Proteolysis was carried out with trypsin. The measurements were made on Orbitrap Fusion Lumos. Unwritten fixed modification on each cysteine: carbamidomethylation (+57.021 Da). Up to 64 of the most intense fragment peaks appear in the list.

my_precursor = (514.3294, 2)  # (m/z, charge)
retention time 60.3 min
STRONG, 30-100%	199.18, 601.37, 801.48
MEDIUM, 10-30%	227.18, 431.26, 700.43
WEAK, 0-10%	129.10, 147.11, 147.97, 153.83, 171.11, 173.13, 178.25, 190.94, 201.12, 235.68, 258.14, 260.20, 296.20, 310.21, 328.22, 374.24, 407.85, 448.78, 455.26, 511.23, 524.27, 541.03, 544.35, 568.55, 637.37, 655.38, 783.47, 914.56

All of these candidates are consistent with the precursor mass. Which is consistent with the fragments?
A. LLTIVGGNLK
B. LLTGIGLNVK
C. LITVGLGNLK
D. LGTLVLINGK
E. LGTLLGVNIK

Answer: C

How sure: near certain, 99%
Peak identities: {"147.11": "y1", "260.20": "y2", "374.24": "y3", "431.26": "y4", "544.35": "y5", "601.37": "y6", "700.43": "y7", "801.48": "y8", "914.56": "y9", "227.18": "b2", "328.22": "b3", "129.10": "y1-H2O", "783.47": "y8-H2O", "448.78": "y9-H2O++", "310.21": "b3-H2O", "199.18": "a2", "171.11": "internal GL", "173.13": "internal TV-CO", "201.12": "internal TV", "258.14": "internal TVG"}